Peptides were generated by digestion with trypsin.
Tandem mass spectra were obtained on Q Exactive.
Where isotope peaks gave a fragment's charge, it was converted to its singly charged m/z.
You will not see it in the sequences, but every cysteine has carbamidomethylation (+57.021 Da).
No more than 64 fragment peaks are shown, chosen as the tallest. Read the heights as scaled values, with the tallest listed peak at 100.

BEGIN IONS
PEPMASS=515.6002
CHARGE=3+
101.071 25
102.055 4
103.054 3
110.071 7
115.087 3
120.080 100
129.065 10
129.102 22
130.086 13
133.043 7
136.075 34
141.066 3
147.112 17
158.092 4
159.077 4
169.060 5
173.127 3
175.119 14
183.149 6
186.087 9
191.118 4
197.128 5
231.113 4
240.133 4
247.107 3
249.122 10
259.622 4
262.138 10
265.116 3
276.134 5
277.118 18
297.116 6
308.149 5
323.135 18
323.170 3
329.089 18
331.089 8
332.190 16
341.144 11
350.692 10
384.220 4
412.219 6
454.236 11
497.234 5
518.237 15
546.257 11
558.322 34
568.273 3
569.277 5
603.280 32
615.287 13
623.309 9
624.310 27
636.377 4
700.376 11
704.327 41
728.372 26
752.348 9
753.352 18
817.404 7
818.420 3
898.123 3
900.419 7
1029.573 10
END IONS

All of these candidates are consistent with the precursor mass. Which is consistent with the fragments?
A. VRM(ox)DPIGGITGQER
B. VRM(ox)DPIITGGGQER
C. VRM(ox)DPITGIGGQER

B, that is, VRM(ox)DPIITGGGQER.

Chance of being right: 99%
Annotated peaks: 175.119 = y1; 546.257 = y5; 603.280 = y6; 704.327 = y7; 817.404 = y8; 518.237 = b4; 259.622 = b4²⁺; 615.287 = b5; 308.149 = b5²⁺; 728.372 = b6; 158.092 = y1-NH3; 265.116 = y5-NH3²⁺; 120.080 = b2-NH3²⁺; 454.236 = b4-CH4SO; 700.376 = a6; 101.071 = Imm-Q; 102.055 = Imm-E